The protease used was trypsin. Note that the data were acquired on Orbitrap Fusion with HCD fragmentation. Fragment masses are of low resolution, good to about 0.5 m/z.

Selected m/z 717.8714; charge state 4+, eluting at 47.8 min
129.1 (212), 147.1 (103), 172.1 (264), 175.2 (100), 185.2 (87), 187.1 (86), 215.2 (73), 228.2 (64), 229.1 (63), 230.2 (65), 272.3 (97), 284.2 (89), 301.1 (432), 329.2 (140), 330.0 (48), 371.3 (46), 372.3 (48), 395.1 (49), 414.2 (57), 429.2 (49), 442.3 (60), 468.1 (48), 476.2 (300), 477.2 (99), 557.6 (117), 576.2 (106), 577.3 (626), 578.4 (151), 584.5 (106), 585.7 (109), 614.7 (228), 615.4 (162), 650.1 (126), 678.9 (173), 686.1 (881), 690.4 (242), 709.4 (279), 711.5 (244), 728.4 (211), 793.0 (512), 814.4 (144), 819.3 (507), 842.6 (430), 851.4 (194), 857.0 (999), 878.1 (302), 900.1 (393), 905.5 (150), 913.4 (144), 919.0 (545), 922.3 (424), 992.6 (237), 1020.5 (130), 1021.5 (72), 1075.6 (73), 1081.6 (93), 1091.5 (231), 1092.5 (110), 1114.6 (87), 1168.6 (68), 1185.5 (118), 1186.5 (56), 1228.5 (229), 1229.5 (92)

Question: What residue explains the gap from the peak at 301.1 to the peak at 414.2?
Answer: Here the gap is 113.1, a match for leucine or isoleucine (L/I) with its residue mass of 113.1.

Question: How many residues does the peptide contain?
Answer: Residues: 26.

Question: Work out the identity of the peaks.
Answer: y(1) +R = 175.2 | y(2) +P = 272.3 | y(3) +G = 329.2 | y(4) +F = 476.2 | y(5) +T = 577.3 | y(6) +L = 690.4 | y(8) +NT = 905.5 | y(9) +D = 1020.5 | y(10) +A = 1091.5 | y(11) +H = 1228.5 | y(12)^2 +K = 678.9 | y(13)^2 +V = 728.4 | y(14)^2 +E = 793.0 | y(15)^2 +V = 842.6 | y(16)^2 +A = 878.1 | y(16)^3 = 585.7 | y(18)^2 +ND = 992.6 | y(22)^3 = 819.3 | y(23)^3 +L = 857.0 | y(24)^3 +E = 900.1 | y(25)^3 +G = 919.0 | b(2) +NG = 172.1 | b(3) +E = 301.1 | b(4) +L = 414.2 | b(10) = 1114.6 | b(11) +A = 1185.5 | y(4)+i = 477.2 | y(5)+i = 578.4 | y(9)+i = 1021.5 | y(10)+i = 1092.5 | b(11)+i = 1186.5 | y(11)+i = 1229.5

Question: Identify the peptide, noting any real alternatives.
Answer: NGELTRTLNDAVEVKHADNTLTFGPR (0.99)

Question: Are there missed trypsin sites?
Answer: 2 missed: after R6 and K15.

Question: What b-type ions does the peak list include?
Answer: b2, b3, b4, b10 and b11.

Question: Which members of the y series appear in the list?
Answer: y1, y2, y3, y4, y5, y6, y8, y9, y10, y11, y12, y13, y14, y15, y16, y18, y22, y23, y24 and y25.